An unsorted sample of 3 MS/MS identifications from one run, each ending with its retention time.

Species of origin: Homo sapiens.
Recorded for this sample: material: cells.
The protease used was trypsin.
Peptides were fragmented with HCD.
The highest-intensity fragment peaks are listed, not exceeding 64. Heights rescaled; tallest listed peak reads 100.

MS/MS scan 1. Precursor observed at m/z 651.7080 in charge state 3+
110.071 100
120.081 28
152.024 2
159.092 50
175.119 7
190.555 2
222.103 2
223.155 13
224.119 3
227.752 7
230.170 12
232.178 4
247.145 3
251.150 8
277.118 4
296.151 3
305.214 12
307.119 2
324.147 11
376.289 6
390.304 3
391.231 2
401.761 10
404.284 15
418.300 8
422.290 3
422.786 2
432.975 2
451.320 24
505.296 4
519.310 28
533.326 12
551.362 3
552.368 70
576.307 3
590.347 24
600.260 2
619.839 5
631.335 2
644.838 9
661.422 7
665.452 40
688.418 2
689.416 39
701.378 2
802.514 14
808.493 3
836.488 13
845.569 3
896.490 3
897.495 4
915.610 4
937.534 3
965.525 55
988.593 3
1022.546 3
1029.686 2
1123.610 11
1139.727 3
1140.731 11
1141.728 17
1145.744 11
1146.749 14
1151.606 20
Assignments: 451.320 y1, 552.368 y2, 665.452 y3, 802.514 y4, 401.761 y4++, 988.593 y5, 404.284 b1, 519.310 b2, 590.347 b3, 689.416 b4, 836.488 b5, 965.525 b6, 1151.606 b7, 644.838 b8++, 701.378 b9++, 376.289 a1, 661.422 a4, 808.493 a5, 937.534 a6, 1123.610 a7, 223.155 internal-HI-CO, 247.145 internal-VF, 251.150 internal-HI, 277.118 internal-FE, 296.151 internal-WH-CO, 324.147 internal-WH, 600.260 internal-FEWH, 110.071 immonium H, 120.081 immonium F, 159.092 immonium W, 305.214 intact tag
Assignment: (+304.21)-VN(+0.98)AVFEWHITK(+304.21)
Probability correct: 99%
RT: 71.6 min

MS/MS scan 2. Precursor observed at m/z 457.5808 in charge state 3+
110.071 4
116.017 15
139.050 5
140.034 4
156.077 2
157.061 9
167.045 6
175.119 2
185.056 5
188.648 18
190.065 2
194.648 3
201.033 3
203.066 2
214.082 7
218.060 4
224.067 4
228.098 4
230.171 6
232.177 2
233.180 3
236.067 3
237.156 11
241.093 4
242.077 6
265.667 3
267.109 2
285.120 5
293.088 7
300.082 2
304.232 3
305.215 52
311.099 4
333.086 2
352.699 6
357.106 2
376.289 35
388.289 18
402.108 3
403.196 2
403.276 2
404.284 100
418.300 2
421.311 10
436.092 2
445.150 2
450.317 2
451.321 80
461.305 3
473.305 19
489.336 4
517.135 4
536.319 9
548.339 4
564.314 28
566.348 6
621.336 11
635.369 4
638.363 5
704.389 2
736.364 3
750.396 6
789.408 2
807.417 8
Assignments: 451.321 y1, 566.348 y2, 635.369 y3, 750.396 y4, 807.417 y5, 404.284 b1, 564.314 b2, 621.336 b3, 736.364 b4, 548.339 y2-H2O, 789.408 y5-H2O, 376.289 a1, 536.319 a2, 157.061 internal-DS(-18.01)-CO, 167.045 internal-DS(-18.01)-H2O, 185.056 internal-DS(-18.01), 190.065 internal-C(+57.02)G-CO, 218.060 internal-C(+57.02)G, 224.067 internal-GDS(-18.01)-H2O, 242.077 internal-GDS(-18.01), 300.082 internal-DS(-18.01)D, 333.086 internal-C(+57.02)GD, 357.106 internal-GDS(-18.01)D, 402.108 internal-C(+57.02)GDS(-18.01), 305.215 intact tag
Assignment: (+304.21)-VC(+57.02)GDS(-18.01)DK(+304.21)
Probability correct: 85%
RT: 14.9 min

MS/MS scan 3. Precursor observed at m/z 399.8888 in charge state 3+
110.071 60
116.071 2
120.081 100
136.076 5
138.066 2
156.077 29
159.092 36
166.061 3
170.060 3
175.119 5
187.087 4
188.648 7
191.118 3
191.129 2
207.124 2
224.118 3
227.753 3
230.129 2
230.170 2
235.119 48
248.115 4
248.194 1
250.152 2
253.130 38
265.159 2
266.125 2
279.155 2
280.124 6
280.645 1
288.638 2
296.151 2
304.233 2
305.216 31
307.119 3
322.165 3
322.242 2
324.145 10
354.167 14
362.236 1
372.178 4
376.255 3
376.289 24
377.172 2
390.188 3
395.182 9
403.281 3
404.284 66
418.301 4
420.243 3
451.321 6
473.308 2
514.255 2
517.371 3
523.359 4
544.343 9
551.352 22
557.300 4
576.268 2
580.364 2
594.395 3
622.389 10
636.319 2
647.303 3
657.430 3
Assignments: 156.077 y1, 253.130 y2, 390.188 y3, 576.268 y4, 288.638 y4++, 647.303 y5, 404.284 b1, 551.352 b2, 622.389 b3, 138.066 y1-H2O, 235.119 y2-H2O, 372.178 y3-H2O, 376.289 a1, 523.359 a2, 594.395 a3, 296.151 internal-WH-CO, 324.145 internal-WH, 395.182 internal-AWH, 110.071 immonium H, 120.081 immonium F, 159.092 immonium W, 305.216 intact tag
Assignment: (+304.21)-VFAWHPH
Probability correct: 99%
RT: 38.4 min